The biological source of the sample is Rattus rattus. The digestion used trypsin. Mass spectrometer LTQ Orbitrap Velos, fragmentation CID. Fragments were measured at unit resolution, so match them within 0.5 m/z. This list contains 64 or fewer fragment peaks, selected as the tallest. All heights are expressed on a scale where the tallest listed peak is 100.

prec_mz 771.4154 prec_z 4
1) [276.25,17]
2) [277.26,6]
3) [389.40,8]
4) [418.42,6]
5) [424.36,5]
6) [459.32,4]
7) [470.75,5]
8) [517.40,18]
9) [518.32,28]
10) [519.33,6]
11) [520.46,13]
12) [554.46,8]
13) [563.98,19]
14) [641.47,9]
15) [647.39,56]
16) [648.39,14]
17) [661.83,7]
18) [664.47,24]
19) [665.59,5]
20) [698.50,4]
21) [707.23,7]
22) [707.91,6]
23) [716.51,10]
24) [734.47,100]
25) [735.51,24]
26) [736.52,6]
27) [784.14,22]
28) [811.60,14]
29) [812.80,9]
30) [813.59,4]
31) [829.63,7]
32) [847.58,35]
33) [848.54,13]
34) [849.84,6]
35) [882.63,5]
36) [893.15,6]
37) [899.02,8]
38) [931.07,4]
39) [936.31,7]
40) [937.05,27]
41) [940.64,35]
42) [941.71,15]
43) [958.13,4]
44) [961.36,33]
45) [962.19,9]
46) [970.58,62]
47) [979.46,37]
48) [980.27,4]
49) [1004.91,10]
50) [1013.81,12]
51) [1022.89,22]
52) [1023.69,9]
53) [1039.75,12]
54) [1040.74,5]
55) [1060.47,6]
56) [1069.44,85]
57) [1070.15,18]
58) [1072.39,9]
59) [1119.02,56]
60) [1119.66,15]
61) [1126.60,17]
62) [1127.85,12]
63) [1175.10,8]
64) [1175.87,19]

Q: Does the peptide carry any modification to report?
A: Yes. The peptide carries the following: an iTRAQ 8-plex tag on the N-terminus.

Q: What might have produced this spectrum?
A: [iTRAQ8plex]-LVFFEVSPVSFHQVSEVLSEELTR (prob. 99%)

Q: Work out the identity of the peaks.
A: y6 at 734.47; b16++ at 1069.44; y5 at 647.39; b17++ at 1119.02; y17++ at 979.46; y7 or b12++ at 847.58; b5 at 940.64; b14++ at 961.36; y4 at 518.32; y6 M+1 at 735.51; b3 at 664.47; y18++ at 1022.89; b7++ at 563.98; b2 at 517.40; b7 at 1126.60; y2 at 276.25; b5 M+1 at 941.71; b4 at 811.60; y5 M+1 at 648.39; b6++ at 520.46; y18-H2O++ at 1013.81; b6 at 1039.75; b15++ at 1004.91; y6-H2O at 716.51; y19++ at 1072.39; b18++ at 1175.10; y3 at 389.40; y4 M+1 at 519.33; b1 at 418.42; y7++ at 424.36; b6 M+1 at 1040.74; b3 M+1 at 665.59

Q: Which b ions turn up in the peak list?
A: b1, b2, b3, b4, b5, b6, b7, b14, b15, b16, b17 and b18.

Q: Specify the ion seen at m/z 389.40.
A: At m/z 389.40 the ion is y3, which denotes the last 3 residues (LTR), charge 1+.

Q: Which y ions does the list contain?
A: y2, y3, y4, y5, y6, y7, y17, y18 and y19.

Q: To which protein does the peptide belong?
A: Prolyl 3-hydroxylase OGFOD1 (Ogfod1, A0ABK0M6J4, Rattus norvegicus), residues 207 to 230.